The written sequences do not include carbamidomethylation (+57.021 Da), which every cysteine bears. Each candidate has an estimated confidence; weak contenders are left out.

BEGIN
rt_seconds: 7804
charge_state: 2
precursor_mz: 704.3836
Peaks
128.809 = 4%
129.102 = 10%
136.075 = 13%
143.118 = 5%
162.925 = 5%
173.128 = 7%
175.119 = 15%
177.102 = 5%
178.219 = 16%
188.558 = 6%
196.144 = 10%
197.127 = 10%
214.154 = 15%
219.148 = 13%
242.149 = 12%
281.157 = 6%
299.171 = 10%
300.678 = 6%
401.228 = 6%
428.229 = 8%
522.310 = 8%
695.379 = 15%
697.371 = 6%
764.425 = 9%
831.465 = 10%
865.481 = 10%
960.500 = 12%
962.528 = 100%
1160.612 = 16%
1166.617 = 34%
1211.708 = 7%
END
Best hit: QLGFPTLEAYLR (99%)
PTMs: none
Precursor error: -2.2 ppm
Intensity explained: 60%
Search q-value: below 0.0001
Protein's organism: Homo sapiens
Assigned peaks:
mz,ion
136.075,imm Y
175.119,y1
214.154,a2
242.149,b2
281.157,b3-H2O
299.171,b3
428.229,b4-H2O
695.379,p-H2O²⁺
764.425,y6
865.481,y7
962.528,y8
1166.617,y10

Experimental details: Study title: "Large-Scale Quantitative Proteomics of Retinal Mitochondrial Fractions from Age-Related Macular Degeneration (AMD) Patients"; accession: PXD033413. The sample is from Homo sapiens. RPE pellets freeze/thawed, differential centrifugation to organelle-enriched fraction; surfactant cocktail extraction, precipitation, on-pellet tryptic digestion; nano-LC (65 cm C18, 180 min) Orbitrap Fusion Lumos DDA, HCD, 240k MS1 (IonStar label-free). Sample details: material: retinal pigment epithelium, organelle-enriched fraction; clinical group: no AMD (Minnesota Grading System stage 1). Proteolytic enzyme: trypsin. Instrument of acquisition: Orbitrap Fusion Lumos.